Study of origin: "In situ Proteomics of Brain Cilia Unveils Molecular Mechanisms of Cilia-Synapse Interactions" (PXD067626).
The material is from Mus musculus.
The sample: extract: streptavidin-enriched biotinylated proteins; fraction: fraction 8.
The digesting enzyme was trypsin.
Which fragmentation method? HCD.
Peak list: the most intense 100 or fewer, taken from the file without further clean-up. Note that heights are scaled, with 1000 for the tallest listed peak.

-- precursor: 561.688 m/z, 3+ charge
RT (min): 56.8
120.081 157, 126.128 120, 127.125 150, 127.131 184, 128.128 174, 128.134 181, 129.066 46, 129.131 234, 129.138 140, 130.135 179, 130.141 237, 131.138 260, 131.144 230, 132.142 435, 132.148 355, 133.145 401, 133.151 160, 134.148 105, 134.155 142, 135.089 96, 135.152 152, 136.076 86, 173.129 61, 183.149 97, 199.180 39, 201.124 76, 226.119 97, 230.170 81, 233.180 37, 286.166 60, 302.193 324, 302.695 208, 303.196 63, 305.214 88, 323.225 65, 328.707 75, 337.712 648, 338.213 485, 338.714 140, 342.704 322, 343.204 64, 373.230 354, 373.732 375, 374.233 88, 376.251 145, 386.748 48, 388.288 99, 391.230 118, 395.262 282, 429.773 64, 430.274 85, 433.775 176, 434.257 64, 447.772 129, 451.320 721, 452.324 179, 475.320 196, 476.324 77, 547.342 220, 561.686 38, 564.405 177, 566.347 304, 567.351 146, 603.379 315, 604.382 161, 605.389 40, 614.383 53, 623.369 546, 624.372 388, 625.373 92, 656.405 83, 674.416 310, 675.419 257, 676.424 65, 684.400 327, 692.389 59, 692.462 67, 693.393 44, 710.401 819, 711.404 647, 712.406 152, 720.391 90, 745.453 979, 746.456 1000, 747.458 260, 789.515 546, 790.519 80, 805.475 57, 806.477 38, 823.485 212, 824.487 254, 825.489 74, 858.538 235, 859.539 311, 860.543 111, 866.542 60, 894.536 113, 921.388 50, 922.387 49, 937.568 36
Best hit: (tmtpro)-ELHPLPQLK(tmtpro) (confidence 0.99)
Modifications: a TMTpro tag on the N-terminus and a TMTpro tag on K9
Calculated monoisotopic mass: 1682.0376 Da
Explained intensity: 37%
Organism: Mus musculus
Neutral mass: 1682.042 Da
Termini: one end was not made by the enzyme
Identified fragments: 126.128 = tag reporter, 127.125 = tag reporter, 127.131 = tag reporter, 128.128 = tag reporter, 128.134 = tag reporter, 129.131 = tag reporter, 129.138 = tag reporter, 130.135 = tag reporter, 130.141 = tag reporter, 131.138 = tag reporter, 131.144 = tag reporter, 132.142 = tag reporter, 132.148 = tag reporter, 133.145 = tag reporter, 133.151 = tag reporter, 134.148 = tag reporter, 134.155 = tag reporter, 135.152 = tag reporter, 305.214 = cleaved tag, 342.704 = b3^2, 343.204 = b3^2 iso1, 386.748 = y4-NH3^2, 391.230 = b4^2, 395.262 = y4^2, 434.257 = b1, 447.772 = b5^2, 451.320 = y1, 452.324 = y1 iso1, 547.342 = b2, 561.686 = precursor^3, 564.405 = y2, 656.405 = a3, 684.400 = b3, 692.462 = y3, 789.515 = y4, 790.519 = y4 iso1, 866.542 = a5, 894.536 = b5